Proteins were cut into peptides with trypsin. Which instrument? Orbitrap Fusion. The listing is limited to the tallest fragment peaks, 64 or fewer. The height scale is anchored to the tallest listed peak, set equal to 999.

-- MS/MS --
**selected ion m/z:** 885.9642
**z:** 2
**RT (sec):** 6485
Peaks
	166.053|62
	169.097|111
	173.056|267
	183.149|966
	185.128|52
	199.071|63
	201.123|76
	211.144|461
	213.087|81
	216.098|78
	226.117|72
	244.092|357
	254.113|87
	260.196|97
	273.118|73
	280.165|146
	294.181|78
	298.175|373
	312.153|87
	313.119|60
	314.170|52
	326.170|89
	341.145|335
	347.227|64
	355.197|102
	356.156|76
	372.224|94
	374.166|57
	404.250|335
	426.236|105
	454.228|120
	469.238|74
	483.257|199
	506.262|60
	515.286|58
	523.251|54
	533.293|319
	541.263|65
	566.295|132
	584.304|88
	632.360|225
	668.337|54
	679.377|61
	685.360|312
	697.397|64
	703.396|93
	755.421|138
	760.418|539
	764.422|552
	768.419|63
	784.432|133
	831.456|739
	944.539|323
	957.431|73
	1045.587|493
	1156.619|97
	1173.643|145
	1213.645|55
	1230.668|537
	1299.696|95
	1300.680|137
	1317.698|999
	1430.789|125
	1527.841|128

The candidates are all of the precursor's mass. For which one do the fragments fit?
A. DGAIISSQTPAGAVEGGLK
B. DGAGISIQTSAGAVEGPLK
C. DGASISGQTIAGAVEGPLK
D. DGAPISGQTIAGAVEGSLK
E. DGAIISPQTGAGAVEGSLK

Option D. Tally of matched b and y ions: 5 for A, 7 for B, 5 for C, 21 for D and 12 for E.

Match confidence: confident, 99%
Assigned peaks: 169.097: int. AP, 173.056: b2, 183.149: int. PI-CO, 185.128: int. IA, 201.123: int. IS, 211.144: int. PI, 216.098: a3, 226.117: int. GAP, 244.092: b3, 260.196: y2, 273.118: int. SGQ, 280.165: int. PIS-H2O, 298.175: int. PIS, 341.145: b4, 347.227: y3, 355.197: int. PISG, 374.166: int. SGQT, 404.250: y4, 426.236: a5, 454.228: b5, 483.257: int. PISGQ, 515.286: y5-H2O, 523.251: b6-H2O, 533.293: y5, 541.263: b6, 584.304: int. PISGQT, 632.360: y6, 703.396: y7, 755.421: y16-H2O^2, 760.418: y8, 764.422: y16^2, 831.456: y9, 944.539: y10, 1045.587: y11, 1156.619: y12-NH3, 1173.643: y12, 1213.645: y13-NH3, 1230.668: y13, 1299.696: y14-H2O, 1300.680: y14-NH3, 1317.698: y14, 1430.789: y15, 1527.841: y16